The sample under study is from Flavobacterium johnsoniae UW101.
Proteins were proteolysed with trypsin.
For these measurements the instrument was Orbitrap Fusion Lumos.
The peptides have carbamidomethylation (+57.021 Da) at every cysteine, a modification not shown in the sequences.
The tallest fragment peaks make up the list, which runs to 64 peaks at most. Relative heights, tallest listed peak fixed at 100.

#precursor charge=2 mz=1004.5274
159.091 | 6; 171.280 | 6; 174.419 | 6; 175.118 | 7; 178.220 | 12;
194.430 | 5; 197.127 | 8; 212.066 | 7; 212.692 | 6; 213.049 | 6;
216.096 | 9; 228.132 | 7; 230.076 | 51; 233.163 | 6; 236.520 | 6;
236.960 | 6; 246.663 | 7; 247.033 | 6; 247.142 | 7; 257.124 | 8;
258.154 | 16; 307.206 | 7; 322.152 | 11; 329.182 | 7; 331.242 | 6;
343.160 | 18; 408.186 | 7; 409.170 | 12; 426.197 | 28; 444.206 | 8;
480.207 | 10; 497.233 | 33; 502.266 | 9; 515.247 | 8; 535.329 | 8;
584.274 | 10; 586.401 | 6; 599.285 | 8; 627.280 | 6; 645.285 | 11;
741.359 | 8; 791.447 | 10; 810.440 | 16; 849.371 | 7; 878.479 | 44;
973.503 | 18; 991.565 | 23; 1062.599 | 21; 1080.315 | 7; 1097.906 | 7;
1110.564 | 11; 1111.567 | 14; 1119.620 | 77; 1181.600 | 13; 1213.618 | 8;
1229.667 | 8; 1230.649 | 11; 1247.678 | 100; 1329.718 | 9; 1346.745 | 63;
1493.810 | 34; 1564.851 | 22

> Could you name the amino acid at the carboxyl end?
Arginine, written R.

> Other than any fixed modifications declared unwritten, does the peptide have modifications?
Yes. The peptide carries the following: dimethylation on K17.

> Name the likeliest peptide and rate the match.
DNLTAFVQGAISQQGFK(me2)R
ID confidence: 90%
Competing matches: none in contention

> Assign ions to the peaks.
175.118 = y1; 331.242 = y2; 535.329 = y4; 791.447 = y6; 878.479 = y7; 991.565 = y8; 1062.599 = y9; 1119.620 = y10; 1247.678 = y11; 1346.745 = y12; 1493.810 = y13; 1564.851 = y14; 230.076 = b2; 343.160 = b3; 444.206 = b4; 515.247 = b5; 1229.667 = y11-H2O; 1230.649 = y11-NH3; 1329.718 = y12-NH3; 212.066 = b2-H2O; 213.049 = b2-NH3; 426.197 = b4-H2O; 497.233 = b5-H2O; 645.285 = b6-NH3; 216.096 = int. SQ; 228.132 = int. NL; 247.142 = int. FV; 257.124 = int. QQ; 329.182 = int. NLT

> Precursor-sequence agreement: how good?
Computed m/z 1004.5342, giving -6.7 ppm error.

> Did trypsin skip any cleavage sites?
No missed sites.

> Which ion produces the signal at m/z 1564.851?
You are looking at y14 at m/z 1564.851, which corresponds to the last 14 residues (AFVQGAISQQGFKR), charge 1+.